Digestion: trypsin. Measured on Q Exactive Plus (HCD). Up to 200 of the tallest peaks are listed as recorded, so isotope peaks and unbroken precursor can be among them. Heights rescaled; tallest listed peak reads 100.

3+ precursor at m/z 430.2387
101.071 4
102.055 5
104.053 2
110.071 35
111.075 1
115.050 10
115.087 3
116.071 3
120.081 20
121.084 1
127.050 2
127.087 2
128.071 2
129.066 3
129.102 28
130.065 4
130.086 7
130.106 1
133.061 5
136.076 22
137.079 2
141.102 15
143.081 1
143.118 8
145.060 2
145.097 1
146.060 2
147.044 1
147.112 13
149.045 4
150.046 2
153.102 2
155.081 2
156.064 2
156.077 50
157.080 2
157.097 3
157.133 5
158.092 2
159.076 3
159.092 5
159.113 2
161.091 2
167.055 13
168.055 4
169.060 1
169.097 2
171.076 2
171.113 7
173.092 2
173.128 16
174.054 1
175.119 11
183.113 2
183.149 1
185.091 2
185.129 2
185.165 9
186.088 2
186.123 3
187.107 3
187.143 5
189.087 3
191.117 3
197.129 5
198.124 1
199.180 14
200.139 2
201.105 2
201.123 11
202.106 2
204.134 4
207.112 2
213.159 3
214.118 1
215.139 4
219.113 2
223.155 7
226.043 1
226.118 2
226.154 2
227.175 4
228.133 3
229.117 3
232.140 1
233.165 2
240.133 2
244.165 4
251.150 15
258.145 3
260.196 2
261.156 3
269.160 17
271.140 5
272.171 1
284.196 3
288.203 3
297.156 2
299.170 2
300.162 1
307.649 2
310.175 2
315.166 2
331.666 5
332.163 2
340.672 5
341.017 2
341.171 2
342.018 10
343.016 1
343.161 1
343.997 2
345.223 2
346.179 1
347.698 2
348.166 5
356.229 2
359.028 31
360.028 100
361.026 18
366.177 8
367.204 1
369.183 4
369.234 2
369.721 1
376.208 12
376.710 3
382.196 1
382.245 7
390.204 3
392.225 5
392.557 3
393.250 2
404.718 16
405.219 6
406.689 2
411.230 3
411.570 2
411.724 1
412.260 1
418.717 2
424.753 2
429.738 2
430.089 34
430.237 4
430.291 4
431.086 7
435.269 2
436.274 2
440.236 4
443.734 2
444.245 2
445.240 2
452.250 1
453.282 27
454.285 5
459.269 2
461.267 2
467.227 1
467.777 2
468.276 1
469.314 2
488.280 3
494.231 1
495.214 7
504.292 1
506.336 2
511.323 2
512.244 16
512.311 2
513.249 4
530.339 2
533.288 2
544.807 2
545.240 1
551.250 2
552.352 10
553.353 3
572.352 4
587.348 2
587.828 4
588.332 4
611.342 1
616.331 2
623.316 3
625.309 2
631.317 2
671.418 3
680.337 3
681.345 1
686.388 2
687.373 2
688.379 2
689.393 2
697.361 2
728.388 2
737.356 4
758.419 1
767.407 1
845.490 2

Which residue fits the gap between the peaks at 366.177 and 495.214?
The match is glutamate (E): gap 129.037, residue mass 129.043.

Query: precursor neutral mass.
It comes to 1287.694 Da, via (m/z − 1.00728) × 3.

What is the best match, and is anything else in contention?
HLDEK[GG]VALLH
Conf.: confident

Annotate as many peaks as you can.
y1 +H at 156.077; y2 +L at 269.160; y3 +L at 382.245; y4 +A at 453.282; y5 +V at 552.352; b2 +HL at 251.150; b3 +D at 366.177; b4 +E at 495.214; b5 +K[GG] at 737.356; b5^2+ at 369.183; b6^2+ +V at 418.717; y4-H2O at 435.269; b3-H2O at 348.166; a2 at 223.155; a4 at 467.227; prec^3+ at 430.237; internal-VAL at 284.196; E immonium at 102.055; H immonium at 110.071; H immonium isotope at 111.075; y1 isotope at 157.080; y4 isotope at 454.285; y5 isotope at 553.353

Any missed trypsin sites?
No, none.

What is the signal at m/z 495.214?
That peak, m/z 495.214, is b4: the first 4 residues (HLDE), charge 1+.